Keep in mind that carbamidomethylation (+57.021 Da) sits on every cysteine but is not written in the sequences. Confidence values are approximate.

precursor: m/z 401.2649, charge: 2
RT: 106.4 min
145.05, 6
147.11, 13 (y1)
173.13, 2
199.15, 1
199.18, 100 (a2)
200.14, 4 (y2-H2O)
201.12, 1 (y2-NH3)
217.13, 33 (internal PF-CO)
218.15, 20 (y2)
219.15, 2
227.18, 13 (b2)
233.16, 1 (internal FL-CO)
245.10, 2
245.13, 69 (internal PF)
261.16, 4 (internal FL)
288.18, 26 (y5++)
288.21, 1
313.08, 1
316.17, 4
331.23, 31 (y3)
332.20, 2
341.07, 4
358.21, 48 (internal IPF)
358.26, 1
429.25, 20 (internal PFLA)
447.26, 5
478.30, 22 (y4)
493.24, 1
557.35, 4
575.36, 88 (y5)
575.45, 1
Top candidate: LIPFLAK
Chance of being right: 0.99
Could also be: nothing close
Modifications: none
Formula: C41H68N8O8
Precursor mass error: -1.0 ppm
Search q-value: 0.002
Protein's organism: Bdellovibrio bacteriovorus

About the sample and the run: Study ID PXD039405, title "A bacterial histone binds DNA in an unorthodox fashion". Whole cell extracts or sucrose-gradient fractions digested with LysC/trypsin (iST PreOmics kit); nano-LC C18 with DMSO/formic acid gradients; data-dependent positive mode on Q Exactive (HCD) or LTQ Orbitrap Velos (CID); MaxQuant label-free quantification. Conditions of this sample: organism: Bdellovibrio bacteriovorus; material: cells; extract: whole cell extract; method: Q Exactive, HCD, 120 min gradient. Digested with trypsin. Fragmented using HCD.